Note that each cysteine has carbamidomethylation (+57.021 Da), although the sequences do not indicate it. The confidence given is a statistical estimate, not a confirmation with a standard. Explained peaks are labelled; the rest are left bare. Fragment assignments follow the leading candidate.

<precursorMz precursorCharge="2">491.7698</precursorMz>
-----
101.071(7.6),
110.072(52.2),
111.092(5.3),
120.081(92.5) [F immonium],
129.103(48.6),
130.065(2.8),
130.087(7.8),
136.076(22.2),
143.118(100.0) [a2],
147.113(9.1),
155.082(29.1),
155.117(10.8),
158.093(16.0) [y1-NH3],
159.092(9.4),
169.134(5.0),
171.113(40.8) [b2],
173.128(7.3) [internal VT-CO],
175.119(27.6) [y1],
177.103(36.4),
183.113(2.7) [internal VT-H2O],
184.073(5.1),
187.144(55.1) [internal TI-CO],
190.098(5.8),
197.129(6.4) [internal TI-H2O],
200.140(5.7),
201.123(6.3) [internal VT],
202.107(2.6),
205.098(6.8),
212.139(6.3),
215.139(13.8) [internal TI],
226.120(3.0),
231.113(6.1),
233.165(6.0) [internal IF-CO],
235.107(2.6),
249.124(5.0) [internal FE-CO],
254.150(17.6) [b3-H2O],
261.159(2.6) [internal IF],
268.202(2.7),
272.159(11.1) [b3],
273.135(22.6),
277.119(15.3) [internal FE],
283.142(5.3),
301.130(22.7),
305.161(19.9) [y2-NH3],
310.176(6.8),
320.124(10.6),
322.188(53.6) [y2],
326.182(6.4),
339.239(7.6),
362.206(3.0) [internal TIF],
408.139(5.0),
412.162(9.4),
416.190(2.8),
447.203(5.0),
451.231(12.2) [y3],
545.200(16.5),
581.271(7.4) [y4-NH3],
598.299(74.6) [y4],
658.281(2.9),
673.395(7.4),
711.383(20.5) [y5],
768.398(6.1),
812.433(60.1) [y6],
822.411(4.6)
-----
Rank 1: AVTIFEFR
How sure: 99%
Monoisotopic mass: 981.5284 Da | Mass error: -3.4 ppm | Matched intensity: 61% | Bond coverage: 6 of 7 | Organism: Neurospora crassa | Residues the ladder does not order: A1-V2

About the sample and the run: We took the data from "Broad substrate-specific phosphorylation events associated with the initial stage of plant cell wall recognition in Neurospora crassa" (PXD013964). Organism of origin: Neurospora crassa. Sample conditions: strain: FGSC 2489; genotype: wild type; medium: Vogel's salts, pre-grown on 2% sucrose; treatment: D-galacturonic acid + L-rhamnose; dose: 1 mM each; time: 2 minute. Proteolytic enzyme: trypsin. The instrument used was Q Exactive.